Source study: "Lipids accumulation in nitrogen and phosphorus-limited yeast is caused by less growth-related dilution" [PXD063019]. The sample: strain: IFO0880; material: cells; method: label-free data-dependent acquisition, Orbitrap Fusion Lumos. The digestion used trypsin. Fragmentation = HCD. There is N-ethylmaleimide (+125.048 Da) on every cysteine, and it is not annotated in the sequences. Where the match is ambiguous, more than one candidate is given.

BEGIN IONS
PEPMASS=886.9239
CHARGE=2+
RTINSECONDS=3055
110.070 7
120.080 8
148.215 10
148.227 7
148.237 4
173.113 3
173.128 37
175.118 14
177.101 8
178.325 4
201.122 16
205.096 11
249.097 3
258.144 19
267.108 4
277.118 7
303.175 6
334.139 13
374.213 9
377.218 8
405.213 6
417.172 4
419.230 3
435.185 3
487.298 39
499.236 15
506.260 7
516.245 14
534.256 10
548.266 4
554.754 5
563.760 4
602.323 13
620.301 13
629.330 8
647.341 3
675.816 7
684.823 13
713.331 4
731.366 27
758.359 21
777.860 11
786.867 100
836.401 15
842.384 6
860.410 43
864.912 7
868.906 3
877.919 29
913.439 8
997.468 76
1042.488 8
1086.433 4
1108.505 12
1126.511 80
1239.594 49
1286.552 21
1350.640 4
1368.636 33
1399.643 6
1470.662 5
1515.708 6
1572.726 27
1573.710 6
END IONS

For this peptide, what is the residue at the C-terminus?
R, arginine.

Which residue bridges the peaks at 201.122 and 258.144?
Delta = 57.022; match: glycine (G) (residue mass 57.021).

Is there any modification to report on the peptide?
None.

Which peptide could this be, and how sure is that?
TVGFEIEHEEDLAQR
Confidence: high, 99%
Not ruled out: none

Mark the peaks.
- Imm-H, 110.070
- Imm-F, 120.080
- a2, 173.128
- y1, 175.118
- int(GF-CO), 177.101
- b2, 201.122
- int(GF), 205.096
- int(EH-H2O), 249.097
- b3, 258.144
- int(EH), 267.108
- int(FE), 277.118
- y2, 303.175
- int(GFE), 334.139
- y3, 374.213
- a4, 377.218
- b4, 405.213
- y4, 487.298
- y8^2, 499.236
- a5, 506.260
- b5-H2O, 516.245
- b5, 534.256
- y9-H2O^2, 554.754
- y9^2, 563.760
- y5, 602.323
- y10^2, 620.301
- b6-H2O, 629.330
- b6, 647.341
- y11-H2O^2, 675.816
- y11^2, 684.823
- y6, 731.366
- y12^2, 758.359
- y13-H2O^2, 777.860
- y13^2, 786.867
- y14^2, 836.401
- y7, 860.410
- precursor-H2O^2, 877.919
- b8, 913.439
- y8, 997.468
- b9, 1042.488
- y9-H2O, 1108.505
- y9, 1126.511
- y10, 1239.594
- b11, 1286.552
- y11, 1368.636
- b12, 1399.643
- b13, 1470.662
- y12, 1515.708
- y13, 1572.726

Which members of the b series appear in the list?
b2, b3, b4, b5, b6, b8, b9, b11, b12 and b13.